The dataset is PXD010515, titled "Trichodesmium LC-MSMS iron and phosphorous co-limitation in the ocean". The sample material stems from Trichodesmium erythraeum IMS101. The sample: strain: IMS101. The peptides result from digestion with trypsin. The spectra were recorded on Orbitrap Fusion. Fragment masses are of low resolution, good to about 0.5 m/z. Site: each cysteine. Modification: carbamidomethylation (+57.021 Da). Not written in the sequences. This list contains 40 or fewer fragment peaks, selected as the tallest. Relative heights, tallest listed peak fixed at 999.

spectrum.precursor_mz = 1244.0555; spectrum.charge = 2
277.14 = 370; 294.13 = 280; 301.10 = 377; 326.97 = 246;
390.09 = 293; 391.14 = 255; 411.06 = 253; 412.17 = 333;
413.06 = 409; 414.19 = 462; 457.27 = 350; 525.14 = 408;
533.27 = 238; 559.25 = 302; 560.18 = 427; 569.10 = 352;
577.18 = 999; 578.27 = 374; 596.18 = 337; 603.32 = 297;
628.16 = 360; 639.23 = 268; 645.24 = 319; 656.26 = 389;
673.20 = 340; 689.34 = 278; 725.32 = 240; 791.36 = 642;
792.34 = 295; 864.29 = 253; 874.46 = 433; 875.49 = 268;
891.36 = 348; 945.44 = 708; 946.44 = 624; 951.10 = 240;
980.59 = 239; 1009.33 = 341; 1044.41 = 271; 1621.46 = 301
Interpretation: FENADIITDSDSAVAM[Oxidation]GNYYFK
Est. probability: 90%
Other contenders: nothing close
Modified residues: oxidation on M16; Calculated monoisotopic mass: 2486.0948 Da; Error: +0.7 ppm; Share of listed intensity explained: 34%; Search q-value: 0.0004
Labelled peaks:
277.14 = 370 b2+; 294.13 = 280 y2+; 301.10 = 377 unassigned; 326.97 = 246 unassigned;
390.09 = 293 unassigned; 391.14 = 255 b3+; 411.06 = 253 unassigned; 412.17 = 333 unassigned;
413.06 = 409 unassigned; 414.19 = 462 unassigned; 457.27 = 350 y3+; 525.14 = 408 unassigned;
533.27 = 238 unassigned; 559.25 = 302 b5-H2O+; 560.18 = 427 b5-NH3+; 569.10 = 352 unassigned;
577.18 = 999 b5+; 578.27 = 374 b5+ isotope; 596.18 = 337 unassigned; 603.32 = 297 y4-NH3+;
628.16 = 360 unassigned; 639.23 = 268 unassigned; 645.24 = 319 unassigned; 656.26 = 389 unassigned;
673.20 = 340 b6-NH3+; 689.34 = 278 unassigned; 725.32 = 240 unassigned; 791.36 = 642 y6+;
792.34 = 295 unassigned; 864.29 = 253 unassigned; 874.46 = 433 unassigned; 875.49 = 268 unassigned;
891.36 = 348 unassigned; 945.44 = 708 unassigned; 946.44 = 624 unassigned; 951.10 = 240 unassigned;
980.59 = 239 unassigned; 1009.33 = 341 y8+; 1044.41 = 271 unassigned; 1621.46 = 301 unassigned